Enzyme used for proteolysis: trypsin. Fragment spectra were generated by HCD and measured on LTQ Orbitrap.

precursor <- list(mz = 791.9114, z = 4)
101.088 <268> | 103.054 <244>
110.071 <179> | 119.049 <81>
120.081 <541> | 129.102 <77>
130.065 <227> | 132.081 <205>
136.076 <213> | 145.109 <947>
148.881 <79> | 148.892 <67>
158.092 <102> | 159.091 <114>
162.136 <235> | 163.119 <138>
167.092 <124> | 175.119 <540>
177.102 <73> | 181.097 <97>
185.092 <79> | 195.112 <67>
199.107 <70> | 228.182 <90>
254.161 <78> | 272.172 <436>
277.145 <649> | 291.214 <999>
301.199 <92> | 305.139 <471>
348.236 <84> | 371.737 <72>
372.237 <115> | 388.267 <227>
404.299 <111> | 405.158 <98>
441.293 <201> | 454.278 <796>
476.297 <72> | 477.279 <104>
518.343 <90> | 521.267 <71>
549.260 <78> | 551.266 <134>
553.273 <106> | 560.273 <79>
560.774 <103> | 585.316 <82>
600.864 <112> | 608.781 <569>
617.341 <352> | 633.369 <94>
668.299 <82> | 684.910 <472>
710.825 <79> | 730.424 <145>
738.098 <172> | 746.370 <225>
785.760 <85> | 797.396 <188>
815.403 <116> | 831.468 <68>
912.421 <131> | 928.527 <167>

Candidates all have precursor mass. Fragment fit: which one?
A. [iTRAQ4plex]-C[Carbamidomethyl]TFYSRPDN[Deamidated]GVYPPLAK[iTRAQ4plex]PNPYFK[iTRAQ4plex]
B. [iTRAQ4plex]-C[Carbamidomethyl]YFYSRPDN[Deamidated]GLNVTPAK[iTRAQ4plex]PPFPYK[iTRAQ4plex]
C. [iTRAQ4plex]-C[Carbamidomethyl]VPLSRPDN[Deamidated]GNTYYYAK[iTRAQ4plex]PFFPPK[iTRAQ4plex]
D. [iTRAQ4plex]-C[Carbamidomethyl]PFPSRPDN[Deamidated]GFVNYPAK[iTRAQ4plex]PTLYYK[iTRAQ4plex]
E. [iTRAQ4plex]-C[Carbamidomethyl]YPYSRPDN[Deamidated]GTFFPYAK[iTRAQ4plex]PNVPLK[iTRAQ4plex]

Candidate D. Matched b and y ions: 2 for A, 3 for B, 3 for C, 14 for D and 3 for E.

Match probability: 0.98
Identified fragments: immonium F 120.081, immonium Y 136.076, intact tag 145.109, int. PT-H2O 181.097, int. PS 185.092, int. PT 199.107, int. RP 254.161, a1+ 277.145, y1+ 291.214, b1+ 305.139, int. PAK[iTRAQ4plex] 441.293, y2+ 454.278, a3+ 521.267, b3+ 549.260, b8++ 551.266, int. PSRPD 553.273, int. PFPSR 585.316, y7++ 600.864, b9++ 608.781, y3+ 617.341, int. PSRPDN[Deamidated] 668.299, y9++ 684.910, b11++ 710.825, y4+ 730.424, b17+++ 746.370, y5+ 831.468, y6+ 928.527